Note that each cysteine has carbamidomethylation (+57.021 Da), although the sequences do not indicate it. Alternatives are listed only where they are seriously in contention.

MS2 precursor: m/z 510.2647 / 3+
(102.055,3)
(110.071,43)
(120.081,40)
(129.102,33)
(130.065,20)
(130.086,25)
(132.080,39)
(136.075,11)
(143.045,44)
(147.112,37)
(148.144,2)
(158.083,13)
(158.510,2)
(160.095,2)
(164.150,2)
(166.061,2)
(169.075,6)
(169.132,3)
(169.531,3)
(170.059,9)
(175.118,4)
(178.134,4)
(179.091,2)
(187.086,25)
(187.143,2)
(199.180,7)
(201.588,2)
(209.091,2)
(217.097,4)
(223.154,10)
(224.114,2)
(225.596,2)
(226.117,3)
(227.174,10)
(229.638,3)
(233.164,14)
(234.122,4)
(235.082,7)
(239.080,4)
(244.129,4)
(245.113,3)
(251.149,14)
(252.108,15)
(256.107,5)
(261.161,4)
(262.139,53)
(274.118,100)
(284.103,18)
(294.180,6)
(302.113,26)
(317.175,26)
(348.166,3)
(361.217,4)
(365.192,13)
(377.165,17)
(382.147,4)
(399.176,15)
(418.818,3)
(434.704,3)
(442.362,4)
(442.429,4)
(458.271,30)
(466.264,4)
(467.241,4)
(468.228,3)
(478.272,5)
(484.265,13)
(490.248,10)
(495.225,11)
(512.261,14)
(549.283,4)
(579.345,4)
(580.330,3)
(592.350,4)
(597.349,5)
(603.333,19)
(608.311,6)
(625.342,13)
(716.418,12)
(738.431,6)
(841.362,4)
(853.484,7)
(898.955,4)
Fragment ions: y1 +K at 147.112 | y2 +D at 262.139 | y3 +D at 377.165 | y4 +I at 490.248 | y5 +L at 603.333 | y6 +I at 716.418 | y7 +H at 853.484 | y8++ +N at 484.265 | b2 +DW at 302.113 | y1-H2O at 129.102 | y1-NH3 at 130.086 | y2-H2O at 244.129 | y2-NH3 at 245.113 | y9-NH3++ at 549.283 | b2-H2O at 284.103 | a2 at 274.118 | internal-IL-CO at 199.180 | internal-HI-CO at 223.154 | internal-NH-CO at 224.114 | internal-IL at 227.174 | internal-LF-CO at 233.164 | internal-HI at 251.149 | internal-NH at 252.108 | internal-LF at 261.161 | internal-NHI at 365.192 | internal-FNH at 399.176 | internal-LFNH at 512.261 | Imm-H at 110.071 | Imm-F at 120.081
Top candidate: DWLFNHILIDDK
ID confidence: very strong
Bond coverage: 9 of 11
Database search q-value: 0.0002
Stretches of unproven order: D1-W2, L3-F4

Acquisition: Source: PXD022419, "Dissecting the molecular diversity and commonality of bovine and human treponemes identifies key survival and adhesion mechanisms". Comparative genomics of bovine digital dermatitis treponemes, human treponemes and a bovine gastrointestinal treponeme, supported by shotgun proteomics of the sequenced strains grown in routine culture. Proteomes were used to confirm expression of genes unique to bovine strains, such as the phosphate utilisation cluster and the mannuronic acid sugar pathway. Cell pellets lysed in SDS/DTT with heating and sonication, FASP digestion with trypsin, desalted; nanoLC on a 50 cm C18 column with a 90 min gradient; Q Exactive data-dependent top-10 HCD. Experimental condition: material: cell pellet. The peptides result from digestion with trypsin. The mass spectrometer used for acquisition was Q Exactive.